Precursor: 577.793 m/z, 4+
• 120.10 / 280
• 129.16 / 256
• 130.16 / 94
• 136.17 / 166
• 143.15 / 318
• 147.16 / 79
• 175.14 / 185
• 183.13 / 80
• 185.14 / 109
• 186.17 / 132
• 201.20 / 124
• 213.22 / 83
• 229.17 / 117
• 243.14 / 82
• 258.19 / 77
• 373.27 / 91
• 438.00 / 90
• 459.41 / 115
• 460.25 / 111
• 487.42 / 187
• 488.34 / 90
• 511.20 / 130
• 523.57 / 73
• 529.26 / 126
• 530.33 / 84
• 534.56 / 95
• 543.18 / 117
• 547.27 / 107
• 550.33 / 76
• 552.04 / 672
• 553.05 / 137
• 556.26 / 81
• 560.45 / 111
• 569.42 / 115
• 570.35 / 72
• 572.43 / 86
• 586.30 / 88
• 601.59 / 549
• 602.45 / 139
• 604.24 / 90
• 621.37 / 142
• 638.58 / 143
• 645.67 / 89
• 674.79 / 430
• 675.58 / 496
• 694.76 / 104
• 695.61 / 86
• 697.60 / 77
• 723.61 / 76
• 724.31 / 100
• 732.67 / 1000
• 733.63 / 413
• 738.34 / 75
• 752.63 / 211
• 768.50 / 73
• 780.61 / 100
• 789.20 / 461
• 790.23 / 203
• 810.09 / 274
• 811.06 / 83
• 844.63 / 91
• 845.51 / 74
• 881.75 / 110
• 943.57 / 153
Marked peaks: 120.10: imm(F); 143.15: a1; 175.14: y1; 258.19: b2; 373.27: b3; 438.00: y8(2+); 459.41: y4; 487.42: y9(2+); 529.26: b5-18; 547.27: b5; 552.04: y10(2+); 556.26: y5-18; 586.30: b6-18; 601.59: y11(2+); 604.24: b6; 674.79: y12(2+); 723.61: y13-18(2+); 732.67: y13(2+); 789.20: y14(2+); 881.75: y16(2+)
Top hit: (cam)-LSDSSGQLDFVEVSRGDGVKR
Chance of being right: 45%
Other possibilities: LSD(cam)SSGQLDFVEVSRGDGVKR [20%]
The fragments leave the site open.
Precursor neutral mass: 2307.143 Da

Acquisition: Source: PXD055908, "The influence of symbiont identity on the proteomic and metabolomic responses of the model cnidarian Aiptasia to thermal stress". Species of origin: Exaiptasia diaphana. Sample conditions: material: host tissue fraction (symbionts removed). For digestion, trypsin was used. These are HCD spectra acquired on Orbitrap Fusion Lumos. Fragments were measured at unit resolution, so match them within 0.5 m/z.